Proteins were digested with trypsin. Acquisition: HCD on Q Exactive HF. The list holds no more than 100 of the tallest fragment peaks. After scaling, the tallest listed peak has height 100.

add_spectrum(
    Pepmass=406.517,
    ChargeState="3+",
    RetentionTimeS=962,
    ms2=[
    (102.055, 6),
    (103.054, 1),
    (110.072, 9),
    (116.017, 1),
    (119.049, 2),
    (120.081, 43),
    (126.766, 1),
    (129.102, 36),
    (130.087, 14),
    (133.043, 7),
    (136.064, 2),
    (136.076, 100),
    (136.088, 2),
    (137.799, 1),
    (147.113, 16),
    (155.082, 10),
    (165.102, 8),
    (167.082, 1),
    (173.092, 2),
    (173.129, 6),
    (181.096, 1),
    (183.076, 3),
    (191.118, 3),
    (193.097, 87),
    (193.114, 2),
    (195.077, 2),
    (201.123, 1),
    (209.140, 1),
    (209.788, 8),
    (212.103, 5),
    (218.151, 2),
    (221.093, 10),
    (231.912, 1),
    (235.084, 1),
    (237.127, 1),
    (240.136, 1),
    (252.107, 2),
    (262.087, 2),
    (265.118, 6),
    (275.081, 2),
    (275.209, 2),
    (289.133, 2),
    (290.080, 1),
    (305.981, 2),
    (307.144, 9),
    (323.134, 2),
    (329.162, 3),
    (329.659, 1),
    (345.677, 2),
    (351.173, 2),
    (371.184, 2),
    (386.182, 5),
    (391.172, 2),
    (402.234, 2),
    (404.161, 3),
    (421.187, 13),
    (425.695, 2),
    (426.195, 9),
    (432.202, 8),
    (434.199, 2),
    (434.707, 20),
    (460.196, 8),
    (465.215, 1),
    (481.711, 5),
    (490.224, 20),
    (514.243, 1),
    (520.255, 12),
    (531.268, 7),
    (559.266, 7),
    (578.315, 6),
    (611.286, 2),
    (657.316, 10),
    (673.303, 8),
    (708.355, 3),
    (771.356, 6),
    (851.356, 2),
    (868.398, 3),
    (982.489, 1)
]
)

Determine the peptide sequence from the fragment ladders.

Taking the precursor at m/z 406.517 with its charge of 3+, we get a neutral mass of 1216.529 Da.

Beginning at water plus a proton (19.018), read the y ions from the C-terminus:
y1 147.113: +128.095 = K
y2 307.144: +160.031 = C(+57.02)
y3 421.187: +114.043 = N
y4 520.255: +99.068 = V
y5 657.316: +137.061 = H
y6 771.356: +114.040 = N
The whole peptide (MH+) lies 446.18 above the last y ion, matching a stretch that the mass alone does not identify

Reading, N- to C-terminus: <gap 446.18>NHVNC(cam)K (unresolved stretches are given as masses).

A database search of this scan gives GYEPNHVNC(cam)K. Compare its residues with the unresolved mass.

The gap of 446.18 is GYEP, calculated 446.180.
The peptide's calculated mass is 1216.530 Da.

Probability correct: 99%
Peak assignments: 102.055 [immonium E], 110.072 [immonium H], 129.102 [y1-H2O+], 130.087 [y1-NH3+], 133.043 [immonium C(cam)], 136.076 [immonium Y], 147.113 [y1+], 193.097 [a2+], 212.103 [internal PN], 221.093 [b2+], 252.107 [internal NH], 275.081 [internal NC(cam)], 289.133 [y2-H2O+], 307.144 [y2+], 329.162 [y5++], 386.182 [y6++], 404.161 [y3-NH3+], 421.187 [y3+], 426.195 [y7-NH3++], 434.707 [y7++], 490.224 [y8-H2O++], 520.255 [y4+], 657.316 [y5+], 771.356 [y6+]